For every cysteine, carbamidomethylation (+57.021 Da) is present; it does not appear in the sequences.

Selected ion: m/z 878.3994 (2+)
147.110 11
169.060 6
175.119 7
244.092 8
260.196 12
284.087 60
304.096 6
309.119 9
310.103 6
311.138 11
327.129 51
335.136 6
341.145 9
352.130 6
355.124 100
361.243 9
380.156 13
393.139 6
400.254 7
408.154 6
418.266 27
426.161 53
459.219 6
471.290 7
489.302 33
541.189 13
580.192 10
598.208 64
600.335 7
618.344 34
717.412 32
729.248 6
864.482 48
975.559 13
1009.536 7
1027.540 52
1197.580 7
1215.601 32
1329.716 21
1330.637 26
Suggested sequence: [Gln->pyro-Glu]-QGDAADGMYFVEAGTIK (confidence 0.99)
PTMs: cyclisation to pyroglutamate on the N-terminus | Intensity explained: 87% | Bond coverage: 15 of 16 | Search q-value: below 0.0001 | From protein: cAMP-dependent protein kinase type II regulatory subunit (g.43130, A0A1B6ENV6) | Stretches of unproven order: Q1-G2
Fragment assignments: y1 +K = 147.110, y2 +I = 260.196, y3 +T = 361.243, y4 +G = 418.266, y5 +A = 489.302, y6 +E = 618.344, y7 +V = 717.412, y8 +F = 864.482, y9 +Y = 1027.540, y11 +GM = 1215.601, y12 +D = 1330.637, b2 +[Gln->pyro-Glu]-QG = 169.060, b3 +D = 284.087, b4 +A = 355.124, b5 +A = 426.161, b6 +D = 541.189, b7 +G = 598.208, b8 +M = 729.248, y4-H2O = 400.254, y5-H2O = 471.290, y6-H2O = 600.335, y9-H2O = 1009.536, b5-H2O = 408.154, a4 = 327.129, int GDA = 244.092, int DGM = 304.096, int YF = 311.138, int GMY = 352.130

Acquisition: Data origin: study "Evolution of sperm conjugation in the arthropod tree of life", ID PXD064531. Sample conditions: organism: Cuerna striata; material: spermatostyles (pooled from several males); extract: SDS-PAGE gel slice, in-gel tryptic digest; fraction: gel slice 2. Protease: trypsin. Acquisition instrument: Orbitrap Fusion Lumos.